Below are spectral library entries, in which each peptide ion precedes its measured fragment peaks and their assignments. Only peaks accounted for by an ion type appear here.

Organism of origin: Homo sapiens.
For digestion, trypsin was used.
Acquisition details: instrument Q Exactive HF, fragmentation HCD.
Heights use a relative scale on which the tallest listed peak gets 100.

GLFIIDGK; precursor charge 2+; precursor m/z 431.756
-----
120.081 / 100 immonium F
129.102 / 15 y1-18
143.118 / 82 a2
147.113 / 7 y1
171.113 / 14 b2
204.134 / 49 y2
318.181 / 7 b3
319.161 / 37 y3
414.234 / 8 y4-18
545.329 / 25 y5
692.397 / 28 y6
-----
Conf.: 0.98

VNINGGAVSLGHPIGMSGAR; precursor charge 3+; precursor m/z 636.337
-----
175.119 / 4 y1
186.087 / 3 internal-GGA
186.124 / 10 a2
195.088 / 4 internal-GH
197.092 / 19 b2-17
200.139 / 18 internal-NI-28
214.119 / 88 b2
228.134 / 10 internal-NI
229.093 / 8 internal-NGG
285.156 / 3 internal-ING
300.130 / 12 internal-NGGA
327.203 / 6 b3
390.208 / 4 y4
394.707 / 5 y8^2
395.204 / 5 internal-SLGH
399.198 / 3 internal-NING
454.231 / 3 y9-18^2
463.237 / 7 y9^2
491.748 / 4 y10^2
548.289 / 4 y11^2
578.272 / 14 y6
591.806 / 18 y12^2
641.341 / 13 y13^2
676.857 / 6 y14^2
691.353 / 7 y7
705.369 / 7 y15^2
733.880 / 32 y16^2
782.390 / 11 y17-17^2
788.408 / 100 y8
790.901 / 32 y17^2
838.927 / 3 y18-17^2
847.445 / 12 y18^2
925.465 / 14 y9
982.488 / 32 y10
1095.572 / 9 y11
1182.604 / 26 y12
1281.672 / 5 y13
-----
Conf.: 0.99